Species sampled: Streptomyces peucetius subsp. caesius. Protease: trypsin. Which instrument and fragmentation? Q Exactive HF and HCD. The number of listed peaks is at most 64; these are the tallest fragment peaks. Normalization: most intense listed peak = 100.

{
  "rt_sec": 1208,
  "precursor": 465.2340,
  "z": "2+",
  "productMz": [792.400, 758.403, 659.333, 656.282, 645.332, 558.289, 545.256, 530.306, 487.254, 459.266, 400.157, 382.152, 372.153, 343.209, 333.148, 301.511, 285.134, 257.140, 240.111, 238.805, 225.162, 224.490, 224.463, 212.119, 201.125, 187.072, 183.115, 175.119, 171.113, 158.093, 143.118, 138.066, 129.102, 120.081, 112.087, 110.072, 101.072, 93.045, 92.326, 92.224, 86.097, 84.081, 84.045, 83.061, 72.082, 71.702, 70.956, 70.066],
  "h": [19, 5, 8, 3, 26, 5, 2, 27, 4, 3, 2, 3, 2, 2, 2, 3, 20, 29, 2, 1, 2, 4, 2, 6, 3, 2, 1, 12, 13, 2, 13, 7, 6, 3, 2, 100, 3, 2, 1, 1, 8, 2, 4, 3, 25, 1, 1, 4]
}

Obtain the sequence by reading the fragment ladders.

Neutral mass 928.453 Da (precursor m/z 465.2340, 2+).

y fragments, read from the C-terminus, starting with one water and one proton (19.018):
y1 175.119: +156.101 = R
y ion 459.266: +284.147 = perhaps F + H, or Q + R (order unknown)
y ion 530.306: +71.040 = A
y ion 645.332: +115.026 = D
y ion 792.400: +147.068 = F
End of the y ladder to MH+: 137.06 = H

b-ion series, N-terminus onward, starting at 1.007 (a proton):
b2 285.134: +284.127 = perhaps F + H (order unknown)
b3 400.157: +115.023 = D
b ion 656.282: +256.125 = maybe Q + Q
The whole peptide (MH+ - H2O) lies 255.17 above the last b ion, matching perhaps R + V (order unknown)

Given the precursor mass, the b ion at 656.282 and the y ion at 459.266 break bonds that are 185.08 apart: perhaps A + N, or G + Q (order unknown)
Given the precursor mass, the b ion at 656.282 and the y ion at 175.119 break bonds that are 99.07 apart: V

Together the steps give HFDA<gap 185.08>VR, with each open stretch written as its mass.

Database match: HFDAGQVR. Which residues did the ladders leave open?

GQ accounts for the 185.08 gap (calc. 185.080).
Total: 928.452 Da calculated, 928.453 Da from the precursor.

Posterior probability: 99%
Annotated peaks: 72.082 is immonium V, 84.045 is immonium Q-17, 101.072 is immonium Q, 110.072 is immonium H, 112.087 is immonium R-17, 120.081 is immonium F, 158.093 is y1-17, 175.119 is y1, 187.072 is internal DA, 257.140 is a2, 285.134 is b2, 372.153 is internal DAGQ, 382.152 is b3-18, 400.157 is b3, 459.266 is y4, 530.306 is y5, 645.332 is y6, 656.282 is b6, 792.400 is y7
Further peaks fit a co-eluting peptide: VAVTAGGPEK [z=2] - 171.113 is b2, 487.254 is y5, 558.289 is y6, 659.333 is y7, 758.403 is y8